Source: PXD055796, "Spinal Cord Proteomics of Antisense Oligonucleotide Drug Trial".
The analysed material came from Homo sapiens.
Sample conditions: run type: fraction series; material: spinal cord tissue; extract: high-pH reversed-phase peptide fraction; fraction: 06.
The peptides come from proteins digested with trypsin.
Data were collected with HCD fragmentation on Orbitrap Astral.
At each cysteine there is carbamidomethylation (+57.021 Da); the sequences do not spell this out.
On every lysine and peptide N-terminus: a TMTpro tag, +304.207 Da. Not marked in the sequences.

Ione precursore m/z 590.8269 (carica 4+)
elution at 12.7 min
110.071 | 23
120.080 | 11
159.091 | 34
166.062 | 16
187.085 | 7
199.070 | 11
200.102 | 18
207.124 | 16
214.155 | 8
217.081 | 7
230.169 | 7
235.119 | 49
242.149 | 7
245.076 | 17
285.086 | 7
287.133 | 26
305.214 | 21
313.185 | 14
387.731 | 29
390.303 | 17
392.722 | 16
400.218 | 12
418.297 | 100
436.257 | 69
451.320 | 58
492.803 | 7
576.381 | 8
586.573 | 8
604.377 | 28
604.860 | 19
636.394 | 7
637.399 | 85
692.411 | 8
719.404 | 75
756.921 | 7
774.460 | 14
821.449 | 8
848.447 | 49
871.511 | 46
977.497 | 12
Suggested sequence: LWDEESAQLLPHWK - secure, 99%
Monoisotopic mass: 2359.2822 Da
Mass error: -1.6 ppm
Backbone bonds with an ion: 10 of 13
Source protein: Protein phosphatase Slingshot homolog 3 (SSH3, Q8TE77)
Protein positions: 380-393
Organism: Homo sapiens
Precursor neutral mass: 2359.278 Da
Peak annotations:
| m/z | ion |
|---|---|
| 451.320 | y1 |
| 637.399 | y2 |
| 774.460 | y3 |
| 387.731 | y3++ |
| 871.511 | y4 |
| 436.257 | y4++ |
| 492.803 | y5++ |
| 692.411 | y9++ |
| 756.921 | y10++ |
| 821.449 | y11++ |
| 418.297 | b1 |
| 604.377 | b2 |
| 719.404 | b3 |
| 848.447 | b4 |
| 977.497 | b5 |
| 604.860 | y7-NH3++ |
| 390.303 | a1 |
| 576.381 | a2 |
| 586.573 | precursor-NH3++++ |
| 199.070 | int. ES-H2O |
| 200.102 | int. AQ |
| 207.124 | int. PH-CO |
| 214.155 | int. QL-CO |
| 217.081 | int. ES |
| 235.119 | int. PH |
| 242.149 | int. QL |
| 245.076 | int. DE |
| 287.133 | int. SAQ |
| 313.185 | int. AQL |
| 400.218 | int. SAQL |
| 110.071 | imm H |
| 159.091 | imm W |
| 305.214 | cleaved tag |